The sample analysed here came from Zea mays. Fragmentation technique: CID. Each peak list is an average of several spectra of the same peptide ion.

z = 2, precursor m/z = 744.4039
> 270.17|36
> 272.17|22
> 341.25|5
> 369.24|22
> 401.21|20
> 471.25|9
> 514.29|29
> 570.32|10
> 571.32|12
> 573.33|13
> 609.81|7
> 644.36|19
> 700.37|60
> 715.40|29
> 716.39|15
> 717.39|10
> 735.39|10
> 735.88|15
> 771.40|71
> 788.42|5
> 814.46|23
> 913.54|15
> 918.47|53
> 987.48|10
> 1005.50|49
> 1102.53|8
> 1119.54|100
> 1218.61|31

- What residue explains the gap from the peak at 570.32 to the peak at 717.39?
  The separation is 147.07, consistent with phenylalanine (F) at residue mass 147.07.

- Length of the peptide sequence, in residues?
  Peptide length = 13 residues.

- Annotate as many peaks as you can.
  272.17 -> y2+ +PR; 401.21 -> y3+ +E; 514.29 -> y4+ +L; 700.37 -> y5+ +W; 771.40 -> y6+ +A; 918.47 -> y7+ +F; 1005.50 -> y8+ +S; 1119.54 -> y9+ +N; 1218.61 -> y10+ +V; 609.81 -> y10++; 270.17 -> b3+ +GVL; 369.24 -> b4+ +V; 570.32 -> b6+ +NS; 717.39 -> b7+ +F; 788.42 -> b8+ +A; 987.48 -> y8-H2O+; 341.25 -> a4+; 735.39 -> prec-H2O++; 735.88 -> prec-NH3++

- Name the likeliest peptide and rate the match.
    GVLVNSFAWLEPR (secure)

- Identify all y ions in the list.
  y2, y3, y4, y5, y6, y7, y8, y9 and y10.